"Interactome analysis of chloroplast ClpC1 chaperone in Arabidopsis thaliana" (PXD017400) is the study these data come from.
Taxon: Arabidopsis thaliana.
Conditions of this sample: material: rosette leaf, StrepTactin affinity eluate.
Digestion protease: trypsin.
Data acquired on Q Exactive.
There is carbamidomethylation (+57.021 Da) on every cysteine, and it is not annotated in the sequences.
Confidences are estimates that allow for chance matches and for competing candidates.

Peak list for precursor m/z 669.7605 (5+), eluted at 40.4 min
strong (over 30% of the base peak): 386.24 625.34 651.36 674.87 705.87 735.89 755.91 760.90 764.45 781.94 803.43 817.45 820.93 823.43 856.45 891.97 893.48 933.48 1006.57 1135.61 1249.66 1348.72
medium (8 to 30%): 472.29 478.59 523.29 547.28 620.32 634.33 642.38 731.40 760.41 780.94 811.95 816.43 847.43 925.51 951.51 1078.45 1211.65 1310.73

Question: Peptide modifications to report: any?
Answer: No, there is none to report.

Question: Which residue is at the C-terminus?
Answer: K, lysine.

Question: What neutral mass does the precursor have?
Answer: 3343.766 Da, from (m/z − 1.00728) × 5.

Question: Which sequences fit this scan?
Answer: {"MVINHLDKLFVTNDAATIVNELEIQHPAAK": "99%"}

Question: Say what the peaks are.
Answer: y_4 at 386.24 | y_5 at 523.29 | y_11++ at 625.34 | y_6-NH3 at 634.33 | y_6 at 651.36 | y_12++ at 674.87 | y_13++ at 731.40 | y_7 at 764.45 | y_14++ at 781.94 | y_15++ at 817.45 | b_14++ at 820.93 | b_7 at 823.43 | b_15-H2O++ at 847.43 | b_15++ at 856.45 | b_16++ at 891.97 | y_8 at 893.48 | b_8-H2O at 933.48 | b_8 at 951.51 | y_9 at 1006.57 | y_10 at 1135.61 | b_10 at 1211.65 | y_11 at 1249.66 | b_11 at 1310.73 | y_12 at 1348.72